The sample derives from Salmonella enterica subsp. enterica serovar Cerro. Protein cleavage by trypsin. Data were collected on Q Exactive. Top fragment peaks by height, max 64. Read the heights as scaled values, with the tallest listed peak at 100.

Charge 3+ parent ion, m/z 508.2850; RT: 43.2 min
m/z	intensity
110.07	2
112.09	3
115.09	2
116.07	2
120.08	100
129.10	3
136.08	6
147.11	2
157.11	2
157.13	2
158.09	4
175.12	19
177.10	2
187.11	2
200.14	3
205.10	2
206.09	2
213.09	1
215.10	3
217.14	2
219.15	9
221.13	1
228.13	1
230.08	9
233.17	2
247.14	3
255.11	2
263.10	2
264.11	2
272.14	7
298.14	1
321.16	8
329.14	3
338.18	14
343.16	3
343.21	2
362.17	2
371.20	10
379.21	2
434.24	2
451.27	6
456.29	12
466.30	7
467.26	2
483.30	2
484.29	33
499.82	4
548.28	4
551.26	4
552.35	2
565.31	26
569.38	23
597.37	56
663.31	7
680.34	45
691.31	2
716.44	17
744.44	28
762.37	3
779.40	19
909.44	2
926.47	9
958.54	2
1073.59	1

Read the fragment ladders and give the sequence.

The 3+ precursor at m/z 508.2850 corresponds to a neutral mass of 1521.833 Da.

Beginning at water plus a proton (19.018), read the y ions from the C-terminus:
y1 175.12: +156.10 = R
y2 338.18: +163.06 = Y
y3 451.27: +113.09 = L/I
y4 565.31: +114.04 = N
y5 680.34: +115.03 = D
y6 779.40: +99.06 = V
y7 926.47: +147.07 = F
Final y -> MH+: 596.37 = a stretch of undetermined residues

b ladder, read from the N-terminal end, beginning with a proton (1.007):
b2 272.14: +271.13 = a gap that fits D + R (order open)
b3 371.20: +99.06 = V
b4 484.29: +113.09 = L/I
b5 597.37: +113.08 = L/I
b6 744.44: +147.07 = F
b8 958.54: +214.10 = a gap that fits D + V (order open)

Putting the steps together: <271.13>VLLFVDNLYR. This is not a full sequence. L = Leu or Ile.

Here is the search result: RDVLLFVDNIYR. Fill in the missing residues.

The gap of 271.13 is RD, calculated 271.128.
Calculated mass 1521.830 Da; observed 1521.833 Da.

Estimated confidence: almost certain
Interpreted peaks: 175.12 (y1), 338.18 (y2), 451.27 (y3), 565.31 (y4), 680.34 (y5), 779.40 (y6), 926.47 (y7), 272.14 (b2), 371.20 (b3), 484.29 (b4), 597.37 (b5), 744.44 (b6), 958.54 (b8), 157.11 (y1-H2O), 158.09 (y1-NH3), 321.16 (y2-NH3), 434.24 (y3-NH3), 548.28 (y4-NH3), 663.31 (y5-NH3), 762.37 (y6-NH3), 909.44 (y7-NH3), 255.11 (b2-NH3), 177.10 (b3-H2O^2), 467.26 (b4-NH3), 343.21 (a3), 456.29 (a4), 569.38 (a5), 716.44 (a6), 187.11 (internal-DV-CO), 200.14 (internal-NI-CO), 215.10 (internal-DV), 219.15 (internal-FV-CO), 228.13 (internal-NI), 230.08 (internal-DN), 247.14 (internal-FV), 329.14 (internal-VDN), 343.16 (internal-DNI), 362.17 (internal-FVD), 112.09 (immonium R-NH3), 120.08 (immonium F), 136.08 (immonium Y)